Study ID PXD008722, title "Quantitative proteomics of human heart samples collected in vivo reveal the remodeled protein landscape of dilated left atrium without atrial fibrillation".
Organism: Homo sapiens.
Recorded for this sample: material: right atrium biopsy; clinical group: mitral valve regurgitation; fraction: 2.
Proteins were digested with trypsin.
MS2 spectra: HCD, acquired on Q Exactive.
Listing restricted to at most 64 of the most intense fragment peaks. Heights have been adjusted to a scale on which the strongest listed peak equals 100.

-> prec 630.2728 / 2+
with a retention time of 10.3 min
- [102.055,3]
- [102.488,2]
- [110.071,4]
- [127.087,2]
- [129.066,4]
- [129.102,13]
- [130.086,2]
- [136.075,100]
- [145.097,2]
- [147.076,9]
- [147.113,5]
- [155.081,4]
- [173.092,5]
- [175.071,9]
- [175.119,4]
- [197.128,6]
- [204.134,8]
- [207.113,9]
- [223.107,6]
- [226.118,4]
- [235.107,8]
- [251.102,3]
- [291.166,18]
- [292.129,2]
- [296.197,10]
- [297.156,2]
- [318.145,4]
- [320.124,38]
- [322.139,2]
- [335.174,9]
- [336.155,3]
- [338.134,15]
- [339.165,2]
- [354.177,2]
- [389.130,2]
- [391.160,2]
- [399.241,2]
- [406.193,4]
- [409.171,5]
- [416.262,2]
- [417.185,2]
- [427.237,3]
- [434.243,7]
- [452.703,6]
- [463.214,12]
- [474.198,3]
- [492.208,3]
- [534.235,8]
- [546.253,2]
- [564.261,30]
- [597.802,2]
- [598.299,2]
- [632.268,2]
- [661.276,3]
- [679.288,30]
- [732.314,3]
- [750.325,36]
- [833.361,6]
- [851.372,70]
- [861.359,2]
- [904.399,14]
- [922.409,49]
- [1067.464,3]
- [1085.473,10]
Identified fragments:
147.11,y1
204.13,y2
291.17,y3
406.19,y4
463.21,y5
564.26,y6
679.29,y7
750.33,y8
851.37,y9
922.41,y10
1085.47,y11
175.07,b2
338.13,b3
409.17,b4
129.10,y1-18
130.09,y1-17
546.25,y6-18
661.28,y7-18
732.31,y8-18
833.36,y9-18
417.19,y9-18^2+
904.40,y10-18
452.70,y10-18^2+
1067.46,y11-18
534.24,y11-18^2+
320.12,b3-18
391.16,b4-18
492.21,b5-18
147.08,a2
145.10,internal AT-28
155.08,internal AT-18
173.09,internal AT
207.11,internal YA-28
223.11,internal SY-28
235.11,internal YA
251.10,internal SY
318.15,internal YAT-18
322.14,internal SYA
336.16,internal YAT
389.13,internal DTGD
136.08,imm Y
Candidate sequences:
#1 SSYATADTGDSGK (0.99)
Molecular formula: C50H78N14O24
Precursor error: -0.2 ppm
Intensity explained: 87%
Bond coverage: 11 of 12
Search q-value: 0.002
Protein match: Myosin-6 (MYH6, P13533)
Organism: Homo sapiens
Cleavage: one end was not made by the enzyme
Order taken from the database: none